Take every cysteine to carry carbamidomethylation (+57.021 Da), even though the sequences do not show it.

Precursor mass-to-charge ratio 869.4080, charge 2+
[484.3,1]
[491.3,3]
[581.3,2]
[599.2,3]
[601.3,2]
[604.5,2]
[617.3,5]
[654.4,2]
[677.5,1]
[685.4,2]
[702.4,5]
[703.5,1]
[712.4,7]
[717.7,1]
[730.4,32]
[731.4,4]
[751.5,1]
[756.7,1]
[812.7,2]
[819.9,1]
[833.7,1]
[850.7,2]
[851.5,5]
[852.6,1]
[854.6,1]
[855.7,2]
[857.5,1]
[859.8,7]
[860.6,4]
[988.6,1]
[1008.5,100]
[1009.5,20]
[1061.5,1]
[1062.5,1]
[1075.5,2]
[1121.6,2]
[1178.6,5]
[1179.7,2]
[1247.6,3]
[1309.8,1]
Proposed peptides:
#1 ALEDMGIPCFLGGMAR, very high, 99%
Modifications: only the fixed ones | Error: -1.9 ppm | Matched intensity: 79% | Bond coverage: 5 of 15 | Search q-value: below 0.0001
Peak assignments: y5 491.3 | y7 +FL 751.5 | y9 +PC 1008.5 | y10 +I 1121.6 | y11 +G 1178.6 | b6 617.3 | b7 +I 730.4 | b11 1247.6 | b6-H2O 599.2 | b7-H2O 712.4 | a7 702.4 | b7 isotope 731.4 | y9 isotope 1009.5 | y11 isotope 1179.7

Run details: The biological source of the sample is Magallana gigas. The digest was prepared with trypsin. Fragmentation | CID. Fragments were measured at unit resolution, so match them within 0.5 m/z.